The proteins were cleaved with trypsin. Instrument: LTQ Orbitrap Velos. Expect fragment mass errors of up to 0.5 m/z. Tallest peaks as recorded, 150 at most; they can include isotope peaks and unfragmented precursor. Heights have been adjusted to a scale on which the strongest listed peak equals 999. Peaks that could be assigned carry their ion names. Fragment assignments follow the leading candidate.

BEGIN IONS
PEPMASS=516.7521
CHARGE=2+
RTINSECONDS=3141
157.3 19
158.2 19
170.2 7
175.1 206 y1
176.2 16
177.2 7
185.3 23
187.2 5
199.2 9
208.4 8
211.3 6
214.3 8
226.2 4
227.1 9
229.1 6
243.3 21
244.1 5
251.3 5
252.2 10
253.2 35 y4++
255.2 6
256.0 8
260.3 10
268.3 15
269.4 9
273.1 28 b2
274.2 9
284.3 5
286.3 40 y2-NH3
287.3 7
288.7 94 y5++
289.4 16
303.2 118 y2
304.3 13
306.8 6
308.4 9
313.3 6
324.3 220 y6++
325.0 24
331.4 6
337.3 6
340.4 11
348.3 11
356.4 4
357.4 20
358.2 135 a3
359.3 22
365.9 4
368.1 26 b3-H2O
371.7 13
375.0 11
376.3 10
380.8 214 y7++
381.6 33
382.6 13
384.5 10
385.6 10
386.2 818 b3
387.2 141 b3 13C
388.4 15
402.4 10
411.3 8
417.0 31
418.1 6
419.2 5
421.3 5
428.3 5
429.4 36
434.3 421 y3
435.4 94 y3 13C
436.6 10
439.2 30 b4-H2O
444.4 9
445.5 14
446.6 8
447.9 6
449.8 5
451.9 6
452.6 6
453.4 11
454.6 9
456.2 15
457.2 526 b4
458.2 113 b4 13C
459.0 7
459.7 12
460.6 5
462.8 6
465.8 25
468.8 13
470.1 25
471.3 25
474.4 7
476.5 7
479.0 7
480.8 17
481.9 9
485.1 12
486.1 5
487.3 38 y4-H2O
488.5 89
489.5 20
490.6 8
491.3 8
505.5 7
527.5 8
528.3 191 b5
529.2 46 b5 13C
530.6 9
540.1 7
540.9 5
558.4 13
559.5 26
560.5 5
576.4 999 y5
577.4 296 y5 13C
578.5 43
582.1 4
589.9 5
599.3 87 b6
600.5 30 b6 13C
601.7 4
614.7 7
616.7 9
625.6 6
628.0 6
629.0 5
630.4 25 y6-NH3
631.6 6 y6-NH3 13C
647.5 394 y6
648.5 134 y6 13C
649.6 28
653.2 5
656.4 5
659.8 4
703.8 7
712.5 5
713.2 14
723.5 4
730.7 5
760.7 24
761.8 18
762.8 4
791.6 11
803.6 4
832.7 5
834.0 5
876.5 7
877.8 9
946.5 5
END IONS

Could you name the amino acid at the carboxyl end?
It is arginine (R).

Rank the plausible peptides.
{"C(+39.99)ELAAAMKR": "strong"}

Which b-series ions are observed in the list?
b2, b3, b4, b5 and b6.

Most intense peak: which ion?
The peak at m/z 576.4 is y5: the last 5 residues (AAMKR), charge 1+.

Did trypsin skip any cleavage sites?
1 altogether: after K8.

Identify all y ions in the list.
y1, y2, y3, y4, y5, y6 and y7.